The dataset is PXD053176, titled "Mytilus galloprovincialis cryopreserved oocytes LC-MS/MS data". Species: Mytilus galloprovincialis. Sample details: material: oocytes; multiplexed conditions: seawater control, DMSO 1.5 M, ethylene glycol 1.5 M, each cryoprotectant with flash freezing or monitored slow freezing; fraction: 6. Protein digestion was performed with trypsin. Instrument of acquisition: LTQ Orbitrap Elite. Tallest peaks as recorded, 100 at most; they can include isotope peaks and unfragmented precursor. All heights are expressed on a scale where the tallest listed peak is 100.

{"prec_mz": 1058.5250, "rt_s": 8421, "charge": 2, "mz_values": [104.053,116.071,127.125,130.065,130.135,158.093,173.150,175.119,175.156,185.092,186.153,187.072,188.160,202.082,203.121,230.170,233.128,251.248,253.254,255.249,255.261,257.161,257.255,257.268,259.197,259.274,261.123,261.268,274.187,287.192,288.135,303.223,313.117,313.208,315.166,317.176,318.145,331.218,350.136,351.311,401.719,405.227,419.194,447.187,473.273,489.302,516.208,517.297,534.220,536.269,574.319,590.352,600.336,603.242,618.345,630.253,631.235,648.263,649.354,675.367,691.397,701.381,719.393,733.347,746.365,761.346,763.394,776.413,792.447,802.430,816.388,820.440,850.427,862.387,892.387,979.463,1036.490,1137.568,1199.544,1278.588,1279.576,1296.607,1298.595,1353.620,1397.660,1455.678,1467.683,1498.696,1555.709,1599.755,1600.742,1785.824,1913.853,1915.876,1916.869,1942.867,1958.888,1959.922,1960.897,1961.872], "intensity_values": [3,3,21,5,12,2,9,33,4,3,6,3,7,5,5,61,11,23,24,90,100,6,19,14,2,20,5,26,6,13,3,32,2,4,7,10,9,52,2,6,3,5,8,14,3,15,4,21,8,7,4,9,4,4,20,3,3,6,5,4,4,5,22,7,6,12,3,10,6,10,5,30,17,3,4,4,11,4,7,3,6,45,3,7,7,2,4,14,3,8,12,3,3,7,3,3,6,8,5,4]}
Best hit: [TMT6plex]-TWTTTPYGESNLMMVR 99%
Formula: C90[13C]4H147N22[15N]O28S2
Calculated mass: 2115.0332 Da
Error: +1.1 ppm
Intensity explained: 51%
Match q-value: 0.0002
Observed mass: 2115.035 Da
Peaks accounted for: 104.053 [imm(M)] | 127.125 [tag reporter] | 130.135 [tag reporter] | 158.093 [y1-17] | 175.119 [y1] | 230.170 [intact tag] | 257.161 [y2-17] | 274.187 [y2] | 303.223 [a1] | 315.166 [internal-SNL] | 318.145 [internal-PYG] | 331.218 [b1] | 350.136 [internal-YGE] | 405.227 [y3] | 419.194 [internal-TPYG] | 447.187 [internal-PYGE] | 489.302 [a2] | 517.297 [b2] | 534.220 [internal-PYGES] | 536.269 [y4] | 590.352 [a3] | 600.336 [b3-18] | 618.345 [b3] | 648.263 [internal-PYGESN] | 649.354 [y5] | 691.397 [a4] | 701.381 [b4-18] | 719.393 [b4] | 746.365 [y6-17] | 763.394 [y6] | 792.447 [a5] | 802.430 [b5-18] | 820.440 [b5] | 850.427 [y7] | 979.463 [y8] | 1036.490 [y9] | 1137.568 [b8] | 1199.544 [y10] | 1278.588 [y11-18] | 1279.576 [y11-17] | 1296.607 [y11] | 1397.660 [y12] | 1467.683 [b11] | 1498.696 [y13] | 1599.755 [y14] | 1785.824 [y15]